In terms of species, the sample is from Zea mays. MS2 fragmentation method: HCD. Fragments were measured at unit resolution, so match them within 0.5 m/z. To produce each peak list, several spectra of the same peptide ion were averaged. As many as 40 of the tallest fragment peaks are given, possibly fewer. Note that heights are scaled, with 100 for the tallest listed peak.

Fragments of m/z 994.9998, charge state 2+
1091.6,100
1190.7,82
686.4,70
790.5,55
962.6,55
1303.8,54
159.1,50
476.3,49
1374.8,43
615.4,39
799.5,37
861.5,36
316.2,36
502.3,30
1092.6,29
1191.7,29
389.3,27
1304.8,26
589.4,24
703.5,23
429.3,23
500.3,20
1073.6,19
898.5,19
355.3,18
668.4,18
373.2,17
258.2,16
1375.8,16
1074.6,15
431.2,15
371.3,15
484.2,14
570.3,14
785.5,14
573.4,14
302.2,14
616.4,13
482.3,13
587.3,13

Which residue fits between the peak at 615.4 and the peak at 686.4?
A difference of 71.0 is observed; it matches alanine (A), residue mass 71.0.

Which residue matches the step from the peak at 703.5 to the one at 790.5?
The interval measures 87.0 and matches serine (S), residue mass 87.0.

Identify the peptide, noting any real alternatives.
ADWELALVETASNLSNQK
Probability: 0.99
Other possibilities: n/a

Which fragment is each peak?
mz,ion
1091.6,y10
1190.7,y11
686.4,b6
790.5,y7
962.6,y9
1303.8,y12
476.3,y4
1374.8,y13
615.4,b5
799.5,b7
861.5,y8
502.3,b4
1092.6,y10 iso1
1191.7,y11 iso1
389.3,y3
1304.8,y12 iso1
589.4,y5
703.5,y6
1073.6,y10-18
898.5,b8
355.3,b3-18
668.4,b6-18
373.2,b3
258.2,y2-17
1375.8,y13 iso1
371.3,y3-18
484.2,b4-18
616.4,b5 iso1
587.3,a5

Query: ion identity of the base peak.
m/z 1091.6 is labelled y10, which refers to the last 10 residues (ETASNLSNQK), charge 1+.

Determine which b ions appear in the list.
b3, b4, b5, b6, b7 and b8.

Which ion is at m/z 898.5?
The peak at m/z 898.5 is b8: the first 8 residues (ADWELALV), charge 1+.